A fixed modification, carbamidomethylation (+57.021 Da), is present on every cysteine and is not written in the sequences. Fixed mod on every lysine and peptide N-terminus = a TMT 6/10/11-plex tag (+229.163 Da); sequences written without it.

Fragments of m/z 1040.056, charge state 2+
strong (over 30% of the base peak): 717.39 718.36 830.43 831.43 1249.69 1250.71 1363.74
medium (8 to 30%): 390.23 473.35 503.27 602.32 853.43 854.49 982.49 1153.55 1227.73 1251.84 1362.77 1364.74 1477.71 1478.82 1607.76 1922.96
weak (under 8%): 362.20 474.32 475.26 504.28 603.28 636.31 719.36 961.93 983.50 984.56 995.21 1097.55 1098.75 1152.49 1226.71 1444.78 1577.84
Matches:
  CLVDLPGLEGCYPK - very high, 99%
PTMs: only the fixed ones
Matched intensity: 56%
Bonds covered: 11 of 13
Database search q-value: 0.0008
Order taken from the database: G10-C11, P13-K14
Fragment annotation: b4 at 717.39; b4 iso1 at 718.36; y9 at 1249.69; b5 at 830.43; y10 at 1362.77; y2 at 473.35; y5 at 853.43; b3 at 602.32; b2 at 503.27; b1 at 390.23; y11 at 1477.71; y6 at 982.49; b9 at 1226.71; y2 iso1 at 474.32; b3 iso1 at 603.28; b8 at 1097.55; y8 at 1152.49; a1 at 362.20; b7 at 984.56; y3 at 636.31; b2 iso1 at 504.28

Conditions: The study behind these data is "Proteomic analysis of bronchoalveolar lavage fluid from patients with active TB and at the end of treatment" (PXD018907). The origin of the sample is Homo sapiens. Recorded for this sample: material: bronchoalveolar lavage fluid supernatant; mixed groups: active TB pretreatment and end of treatment in one TMT set; extract: albumin and IgG depleted, C18 StageTip fractionated peptides; fraction: fraction 7. Protease used: trypsin. The mass spectrometer used was Orbitrap Fusion Lumos, with CID as the fragmentation method. Fragments were measured at unit resolution, so match them within 0.5 m/z.